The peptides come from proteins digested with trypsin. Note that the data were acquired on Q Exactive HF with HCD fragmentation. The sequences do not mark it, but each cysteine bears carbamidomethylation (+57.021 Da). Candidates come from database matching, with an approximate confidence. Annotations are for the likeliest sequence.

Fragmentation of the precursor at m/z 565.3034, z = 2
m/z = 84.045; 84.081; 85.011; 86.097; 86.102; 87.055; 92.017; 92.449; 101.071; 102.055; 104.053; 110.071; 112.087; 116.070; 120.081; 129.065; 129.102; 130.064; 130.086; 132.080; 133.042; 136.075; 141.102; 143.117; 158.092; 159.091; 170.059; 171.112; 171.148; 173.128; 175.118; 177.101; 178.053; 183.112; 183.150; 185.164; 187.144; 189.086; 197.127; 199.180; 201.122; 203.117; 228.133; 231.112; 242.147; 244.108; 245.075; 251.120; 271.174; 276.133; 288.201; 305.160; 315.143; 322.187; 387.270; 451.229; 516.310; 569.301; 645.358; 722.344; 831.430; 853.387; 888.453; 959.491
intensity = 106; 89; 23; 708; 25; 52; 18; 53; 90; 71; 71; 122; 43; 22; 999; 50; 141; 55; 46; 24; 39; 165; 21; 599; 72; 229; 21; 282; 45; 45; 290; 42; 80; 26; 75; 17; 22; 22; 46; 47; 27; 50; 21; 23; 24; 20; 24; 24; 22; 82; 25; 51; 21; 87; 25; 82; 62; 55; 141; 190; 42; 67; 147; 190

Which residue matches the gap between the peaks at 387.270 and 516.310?
Here the gap is 129.040, a match for glutamate (E) with its residue mass of 129.043.

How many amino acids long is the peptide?
Its length is 10 residues.

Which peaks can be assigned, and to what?
m/z 175.118: y1 +R
m/z 288.201: y2 +L
m/z 387.270: y3 +V
m/z 516.310: y4 +E
m/z 645.358: y5 +E
m/z 831.430: y6 +W
m/z 888.453: y7 +G
m/z 959.491: y8 +A
m/z 171.112: b2 +AV
m/z 242.147: b3 +A
m/z 158.092: y1-NH3
m/z 271.174: y2-NH3
m/z 143.117: a2
m/z 101.071: AG-CO internal
m/z 129.065: AG internal
m/z 228.133: VAG internal
m/z 244.108: GW internal
m/z 315.143: AGW internal
m/z 84.045: E-H2O immonium
m/z 86.097: L/I immonium
m/z 102.055: E immonium
m/z 112.087: R-NH3 immonium
m/z 159.091: W immonium

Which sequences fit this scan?
AVAGWEEVLR
ID confidence: confident, 99%
Other candidates: none

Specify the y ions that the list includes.
y1, y2, y3, y4, y5, y6, y7 and y8.